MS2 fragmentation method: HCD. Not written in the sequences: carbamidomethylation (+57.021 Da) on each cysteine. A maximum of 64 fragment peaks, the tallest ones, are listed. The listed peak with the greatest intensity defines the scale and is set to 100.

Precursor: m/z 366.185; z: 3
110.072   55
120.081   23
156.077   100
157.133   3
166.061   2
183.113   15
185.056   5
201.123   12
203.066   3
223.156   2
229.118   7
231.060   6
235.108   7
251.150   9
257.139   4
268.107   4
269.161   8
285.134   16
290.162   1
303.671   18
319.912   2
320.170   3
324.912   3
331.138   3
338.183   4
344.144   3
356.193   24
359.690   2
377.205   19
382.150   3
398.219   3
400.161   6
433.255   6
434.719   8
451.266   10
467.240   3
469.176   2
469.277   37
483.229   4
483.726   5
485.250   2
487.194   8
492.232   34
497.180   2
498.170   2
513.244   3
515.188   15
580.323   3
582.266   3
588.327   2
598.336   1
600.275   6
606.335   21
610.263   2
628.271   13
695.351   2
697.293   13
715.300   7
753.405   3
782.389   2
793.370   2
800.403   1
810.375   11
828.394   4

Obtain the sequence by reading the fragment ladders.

The precursor m/z of 366.185 at charge 3+ translates to a neutral mass of 1095.533 Da.

y ladder (C-terminus first), start = water + proton (19.018):
y1 156.077: +137.059 = H
y2 269.161: +113.084 = L/I
y3 356.193: +87.032 = S
y4 469.277: +113.084 = L/I
y5 606.335: +137.058 = H
y6 753.405: +147.070 = F
The whole peptide (MH+) lies 343.14 above the last y ion, matching a gap that this step does not resolve

b series, read from the N-terminus, beginning at a proton (1.007):
b2 229.118: +228.111 = a gap that could be D + L/I, or E + V, or M + P
b3 344.144: +115.026 = D
b5 628.271: +284.127 = a gap that could be F + H
b7 828.394: +200.123 = a gap that could be L/I + S, or T + V
What remains between the final b ion and the whole peptide (MH+, less water)? 250.14 = a gap that could be H + L/I

So far the sequence reads [gap 228.111]DFHLSLH, with masses in place of the unread parts. Any L could be I.

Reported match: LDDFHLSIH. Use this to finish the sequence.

Gap 228.111 -> LD (228.111)
Calculated mass 1095.535 Da; observed 1095.533 Da.

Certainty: very strong
Assignments: [(156.077, "y1+"), (269.161, "y2+"), (356.193, "y3+"), (469.277, "y4+"), (606.335, "y5+"), (303.671, "y5++"), (753.405, "y6+"), (377.205, "y6++"), (434.719, "y7++"), (492.232, "y8++"), (229.118, "b2+"), (344.144, "b3+"), (628.271, "b5+"), (828.394, "b7+"), (251.150, "y2-H2O+"), (338.183, "y3-H2O+"), (451.266, "y4-H2O+"), (588.327, "y5-H2O+"), (483.229, "y8-H2O++"), (610.263, "b5-H2O+"), (810.375, "b7-H2O+"), (201.123, "a2+"), (600.275, "a5+"), (203.066, "internal-DD-CO"), (231.060, "internal-DD"), (257.139, "internal-FH-CO"), (285.134, "internal-FH"), (398.219, "internal-FHL"), (400.161, "internal-DFH"), (485.250, "internal-FHLS"), (513.244, "internal-DFHL"), (515.188, "internal-DDFH"), (110.072, "immonium H"), (120.081, "immonium F"), (483.726, "y8-H2O++ iso1")]